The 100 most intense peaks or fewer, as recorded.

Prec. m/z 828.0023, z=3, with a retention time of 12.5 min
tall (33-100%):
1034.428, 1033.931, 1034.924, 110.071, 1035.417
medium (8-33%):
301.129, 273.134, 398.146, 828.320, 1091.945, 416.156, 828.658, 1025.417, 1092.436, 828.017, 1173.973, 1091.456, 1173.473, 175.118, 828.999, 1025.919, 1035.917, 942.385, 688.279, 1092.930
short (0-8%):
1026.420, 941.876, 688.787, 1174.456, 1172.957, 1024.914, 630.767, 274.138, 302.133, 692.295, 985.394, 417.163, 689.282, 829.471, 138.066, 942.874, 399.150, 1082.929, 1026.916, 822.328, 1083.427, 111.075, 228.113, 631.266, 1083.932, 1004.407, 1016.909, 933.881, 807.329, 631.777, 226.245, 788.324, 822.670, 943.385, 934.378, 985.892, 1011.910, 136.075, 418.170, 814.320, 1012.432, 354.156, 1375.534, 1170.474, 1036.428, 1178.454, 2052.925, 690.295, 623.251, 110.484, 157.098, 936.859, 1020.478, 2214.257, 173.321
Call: HYDPSPTGHDDRYC[+57.0215]NTMMER
Match confidence: probable
Lower-ranked matches: -
Cleavages seen: 9 of 19
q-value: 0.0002
Measured neutral mass: 2480.985 Da
Order not fixed by the main ion series: P6-G8, H9-D10, R12-E19
Matched peaks: immonium H = 110.071; immonium H isotope = 111.075; immonium Y = 136.075; y1 = 175.118; a2 = 273.134; a2 isotope = 274.138; b2 = 301.129; b2 isotope = 302.133; b3-H2O = 398.146; b3-H2O isotope = 399.150; b3 = 416.156; b3 isotope = 417.163; b3 2nd isotope = 418.170; y9++ = 630.767; y9++ isotope = 631.266; y10++ = 688.279; y10++ isotope = 688.787; y12++ = 814.320; p-NH3+++ = 822.328; y15++ = 941.876; y15++ isotope = 942.385; y16++ = 985.394; y16++ isotope = 985.892; y17-H2O++ = 1024.914; y17-NH3++ = 1025.417; y17-NH3++ isotope = 1025.919; y17-NH3++ 2nd isotope = 1026.420; y17-NH3++ 3rd isotope = 1026.916; y17++ = 1033.931; y17++ isotope = 1034.428; y17++ 2nd isotope = 1034.924; y17++ 3rd isotope = 1035.417; y18-NH3++ = 1082.929; y18-NH3++ isotope = 1083.427; y18-NH3++ 2nd isotope = 1083.932; y18++ = 1091.456; y19++ = 1172.957; y10 = 1375.534

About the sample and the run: Proteolytic enzyme: trypsin. Instrument for these spectra: Orbitrap Exploris 480.